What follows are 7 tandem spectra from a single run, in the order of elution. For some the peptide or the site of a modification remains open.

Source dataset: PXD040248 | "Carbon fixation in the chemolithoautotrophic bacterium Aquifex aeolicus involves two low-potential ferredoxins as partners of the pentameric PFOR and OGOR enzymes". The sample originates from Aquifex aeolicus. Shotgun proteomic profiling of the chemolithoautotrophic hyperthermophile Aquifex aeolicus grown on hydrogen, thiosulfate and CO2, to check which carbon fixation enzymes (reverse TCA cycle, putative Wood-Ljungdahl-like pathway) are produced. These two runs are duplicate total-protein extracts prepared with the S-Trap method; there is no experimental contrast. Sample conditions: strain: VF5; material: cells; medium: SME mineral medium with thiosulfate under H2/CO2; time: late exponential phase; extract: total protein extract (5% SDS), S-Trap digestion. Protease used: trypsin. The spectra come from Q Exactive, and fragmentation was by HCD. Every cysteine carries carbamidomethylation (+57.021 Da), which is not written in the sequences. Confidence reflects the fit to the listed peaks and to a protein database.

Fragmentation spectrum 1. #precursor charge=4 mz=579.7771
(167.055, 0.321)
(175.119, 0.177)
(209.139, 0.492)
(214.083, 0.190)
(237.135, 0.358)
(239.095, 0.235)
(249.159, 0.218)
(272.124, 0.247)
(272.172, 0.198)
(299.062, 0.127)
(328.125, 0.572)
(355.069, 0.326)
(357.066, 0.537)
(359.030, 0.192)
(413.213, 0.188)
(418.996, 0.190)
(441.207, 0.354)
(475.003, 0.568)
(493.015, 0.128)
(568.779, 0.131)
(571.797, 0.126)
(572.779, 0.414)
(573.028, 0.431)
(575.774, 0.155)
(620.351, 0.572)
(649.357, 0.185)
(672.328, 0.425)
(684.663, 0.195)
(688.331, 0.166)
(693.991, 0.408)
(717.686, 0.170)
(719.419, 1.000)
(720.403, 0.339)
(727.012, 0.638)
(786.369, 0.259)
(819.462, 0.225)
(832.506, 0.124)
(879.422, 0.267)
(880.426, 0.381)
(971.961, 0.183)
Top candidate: not identified

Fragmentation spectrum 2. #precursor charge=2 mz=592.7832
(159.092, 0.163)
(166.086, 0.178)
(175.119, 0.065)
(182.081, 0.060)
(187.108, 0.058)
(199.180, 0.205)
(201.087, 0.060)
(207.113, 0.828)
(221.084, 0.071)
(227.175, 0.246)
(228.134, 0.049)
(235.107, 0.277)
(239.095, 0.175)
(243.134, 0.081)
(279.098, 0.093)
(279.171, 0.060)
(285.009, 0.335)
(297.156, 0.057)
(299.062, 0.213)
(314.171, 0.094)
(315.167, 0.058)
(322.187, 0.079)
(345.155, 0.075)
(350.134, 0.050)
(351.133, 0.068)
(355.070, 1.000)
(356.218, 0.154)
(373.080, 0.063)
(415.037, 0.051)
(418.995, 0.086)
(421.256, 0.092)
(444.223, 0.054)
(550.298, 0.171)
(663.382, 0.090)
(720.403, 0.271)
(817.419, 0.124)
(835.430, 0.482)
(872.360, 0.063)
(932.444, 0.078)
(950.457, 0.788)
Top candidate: unknown

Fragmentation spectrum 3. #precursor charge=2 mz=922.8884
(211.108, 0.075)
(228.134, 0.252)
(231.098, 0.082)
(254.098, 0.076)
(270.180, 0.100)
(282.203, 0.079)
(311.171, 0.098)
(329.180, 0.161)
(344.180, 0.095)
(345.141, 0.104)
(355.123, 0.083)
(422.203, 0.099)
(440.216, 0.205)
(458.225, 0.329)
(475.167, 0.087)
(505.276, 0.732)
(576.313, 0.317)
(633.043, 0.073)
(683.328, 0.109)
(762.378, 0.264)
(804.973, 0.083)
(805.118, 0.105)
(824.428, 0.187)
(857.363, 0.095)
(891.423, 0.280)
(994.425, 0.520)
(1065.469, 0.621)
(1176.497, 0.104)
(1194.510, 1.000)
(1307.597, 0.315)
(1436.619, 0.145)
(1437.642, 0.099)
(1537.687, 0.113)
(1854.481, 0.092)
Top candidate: unidentified

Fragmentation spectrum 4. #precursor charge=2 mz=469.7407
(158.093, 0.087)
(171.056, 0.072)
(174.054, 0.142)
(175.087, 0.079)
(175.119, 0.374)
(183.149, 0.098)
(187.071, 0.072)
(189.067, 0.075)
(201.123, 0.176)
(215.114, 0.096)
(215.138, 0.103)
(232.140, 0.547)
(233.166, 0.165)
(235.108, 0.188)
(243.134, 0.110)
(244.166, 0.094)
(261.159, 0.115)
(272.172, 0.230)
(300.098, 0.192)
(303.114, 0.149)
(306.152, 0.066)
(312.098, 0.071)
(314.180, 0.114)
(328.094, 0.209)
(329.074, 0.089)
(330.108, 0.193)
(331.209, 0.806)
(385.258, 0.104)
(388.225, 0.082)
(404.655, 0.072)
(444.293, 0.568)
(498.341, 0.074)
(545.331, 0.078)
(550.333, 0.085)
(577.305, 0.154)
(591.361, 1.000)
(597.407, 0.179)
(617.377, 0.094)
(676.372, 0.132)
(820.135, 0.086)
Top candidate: unknown

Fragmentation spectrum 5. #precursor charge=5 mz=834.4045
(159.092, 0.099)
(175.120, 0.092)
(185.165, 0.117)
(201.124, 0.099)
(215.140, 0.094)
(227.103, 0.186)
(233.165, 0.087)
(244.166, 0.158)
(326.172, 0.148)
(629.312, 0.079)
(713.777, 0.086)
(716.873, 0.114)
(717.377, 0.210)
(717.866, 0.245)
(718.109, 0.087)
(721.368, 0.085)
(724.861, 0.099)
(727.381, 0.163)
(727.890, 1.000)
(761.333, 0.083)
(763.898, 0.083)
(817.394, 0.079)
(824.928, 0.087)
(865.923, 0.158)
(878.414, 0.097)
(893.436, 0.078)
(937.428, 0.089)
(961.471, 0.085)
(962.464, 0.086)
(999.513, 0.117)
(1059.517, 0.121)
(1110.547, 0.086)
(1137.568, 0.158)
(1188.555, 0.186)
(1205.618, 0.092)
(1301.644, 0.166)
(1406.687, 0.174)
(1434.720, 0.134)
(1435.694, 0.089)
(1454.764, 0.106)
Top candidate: no reliable match

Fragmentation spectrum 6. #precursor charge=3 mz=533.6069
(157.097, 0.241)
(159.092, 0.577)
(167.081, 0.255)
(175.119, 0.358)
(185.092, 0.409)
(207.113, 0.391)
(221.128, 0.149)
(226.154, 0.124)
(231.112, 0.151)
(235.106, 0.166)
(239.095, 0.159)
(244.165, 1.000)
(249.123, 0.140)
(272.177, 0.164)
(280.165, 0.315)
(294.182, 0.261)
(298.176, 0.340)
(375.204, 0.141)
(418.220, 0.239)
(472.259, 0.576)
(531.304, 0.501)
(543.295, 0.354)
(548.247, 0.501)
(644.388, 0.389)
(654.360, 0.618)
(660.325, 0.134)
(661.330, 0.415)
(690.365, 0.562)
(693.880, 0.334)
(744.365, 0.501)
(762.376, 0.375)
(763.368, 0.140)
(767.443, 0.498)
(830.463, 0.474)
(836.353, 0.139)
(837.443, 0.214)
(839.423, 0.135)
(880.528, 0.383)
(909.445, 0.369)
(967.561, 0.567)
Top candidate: not identified

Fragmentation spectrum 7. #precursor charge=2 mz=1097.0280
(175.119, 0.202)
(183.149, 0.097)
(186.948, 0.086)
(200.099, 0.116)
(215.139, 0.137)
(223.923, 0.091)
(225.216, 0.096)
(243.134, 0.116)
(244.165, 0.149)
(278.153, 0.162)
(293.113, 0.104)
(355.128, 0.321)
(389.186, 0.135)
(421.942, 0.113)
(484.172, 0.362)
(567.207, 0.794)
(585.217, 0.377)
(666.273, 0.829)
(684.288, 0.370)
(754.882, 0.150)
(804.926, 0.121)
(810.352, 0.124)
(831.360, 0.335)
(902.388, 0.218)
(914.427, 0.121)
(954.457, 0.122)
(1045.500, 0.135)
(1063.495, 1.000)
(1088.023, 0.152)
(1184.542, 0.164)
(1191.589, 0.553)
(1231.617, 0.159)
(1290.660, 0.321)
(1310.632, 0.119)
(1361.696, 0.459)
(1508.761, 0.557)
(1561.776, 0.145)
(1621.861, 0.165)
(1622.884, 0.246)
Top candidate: none found